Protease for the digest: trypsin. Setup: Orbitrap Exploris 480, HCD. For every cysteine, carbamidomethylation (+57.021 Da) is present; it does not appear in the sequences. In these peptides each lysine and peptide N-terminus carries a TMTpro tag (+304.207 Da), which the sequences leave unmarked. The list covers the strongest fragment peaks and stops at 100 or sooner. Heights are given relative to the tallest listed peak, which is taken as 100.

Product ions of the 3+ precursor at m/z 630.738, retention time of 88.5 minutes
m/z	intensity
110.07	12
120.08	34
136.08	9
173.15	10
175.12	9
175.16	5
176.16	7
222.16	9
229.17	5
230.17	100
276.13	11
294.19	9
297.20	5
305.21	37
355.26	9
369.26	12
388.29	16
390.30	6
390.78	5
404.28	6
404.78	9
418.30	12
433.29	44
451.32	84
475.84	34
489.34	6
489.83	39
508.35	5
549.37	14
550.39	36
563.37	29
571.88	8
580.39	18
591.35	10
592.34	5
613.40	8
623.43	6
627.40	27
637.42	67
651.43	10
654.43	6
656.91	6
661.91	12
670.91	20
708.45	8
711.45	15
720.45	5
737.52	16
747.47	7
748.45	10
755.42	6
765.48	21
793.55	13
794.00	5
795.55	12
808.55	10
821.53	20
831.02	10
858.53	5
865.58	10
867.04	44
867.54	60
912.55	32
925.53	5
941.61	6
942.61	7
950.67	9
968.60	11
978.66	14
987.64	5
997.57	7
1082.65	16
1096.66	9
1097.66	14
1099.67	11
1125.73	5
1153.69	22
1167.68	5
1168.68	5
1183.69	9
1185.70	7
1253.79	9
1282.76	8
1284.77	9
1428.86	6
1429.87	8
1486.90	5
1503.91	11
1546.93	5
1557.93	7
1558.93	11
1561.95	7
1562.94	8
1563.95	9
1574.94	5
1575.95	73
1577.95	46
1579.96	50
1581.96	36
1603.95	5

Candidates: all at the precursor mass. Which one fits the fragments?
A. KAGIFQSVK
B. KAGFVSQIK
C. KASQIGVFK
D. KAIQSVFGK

Answer: A, KAGIFQSVK.

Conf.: very high
Assignments: 120.08: F immonium; 305.21: whole tag; 369.26: b1++; 404.78: b2++; 433.29: b3++; 451.32: y1; 489.83: b4++; 550.39: y2; 563.37: b5++; 627.40: b6++; 637.42: y3; 661.91: b7-H2O++; 670.91: b7++; 720.45: b8++; 737.52: b1; 747.47: y4-H2O; 748.45: y4-NH3; 765.48: y4; 808.55: b2; 865.58: b3; 912.55: y5; 950.67: a4; 978.66: b4; 1082.65: y7; 1125.73: b5; 1153.69: y8; 1253.79: b6